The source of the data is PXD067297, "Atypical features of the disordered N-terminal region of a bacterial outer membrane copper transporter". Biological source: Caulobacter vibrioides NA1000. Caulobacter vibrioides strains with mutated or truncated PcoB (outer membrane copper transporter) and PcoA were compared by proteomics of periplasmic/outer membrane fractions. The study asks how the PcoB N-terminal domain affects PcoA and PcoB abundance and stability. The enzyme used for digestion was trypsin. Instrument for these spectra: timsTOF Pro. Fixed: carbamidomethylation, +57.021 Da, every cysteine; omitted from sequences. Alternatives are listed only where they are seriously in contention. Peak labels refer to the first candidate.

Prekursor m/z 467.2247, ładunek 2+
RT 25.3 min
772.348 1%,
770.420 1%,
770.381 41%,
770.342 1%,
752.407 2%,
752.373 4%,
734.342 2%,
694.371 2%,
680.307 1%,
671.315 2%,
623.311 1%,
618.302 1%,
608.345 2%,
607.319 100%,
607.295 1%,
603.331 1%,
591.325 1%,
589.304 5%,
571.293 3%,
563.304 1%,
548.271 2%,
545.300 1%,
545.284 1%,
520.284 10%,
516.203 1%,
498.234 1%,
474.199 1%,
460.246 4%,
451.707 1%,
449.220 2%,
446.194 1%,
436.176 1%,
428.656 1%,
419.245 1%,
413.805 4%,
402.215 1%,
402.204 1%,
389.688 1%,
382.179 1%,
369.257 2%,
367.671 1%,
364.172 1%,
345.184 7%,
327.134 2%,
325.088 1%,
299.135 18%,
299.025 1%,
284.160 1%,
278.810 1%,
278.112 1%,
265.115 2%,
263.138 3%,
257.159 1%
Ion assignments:
y5 607.32
y6 770.38
a2 299.14
y4 520.28
y5-H2O 589.30
y6-H2O 752.37
y2 263.14
b2 327.13
b5 671.32
y3-NH3 402.22
y3 419.25
Best match: YYSTRPF
ID confidence: very high, 99%
Mods: none
Chemical formula: C45H60N10O12
Error: -4.7 ppm
Bonds covered: 5 of 6
Species: Caulobacter vibrioides
Measured neutral mass: 932.435 Da
Cleavage: one end was not made by the enzyme
Residues the ladder does not order: P6-F7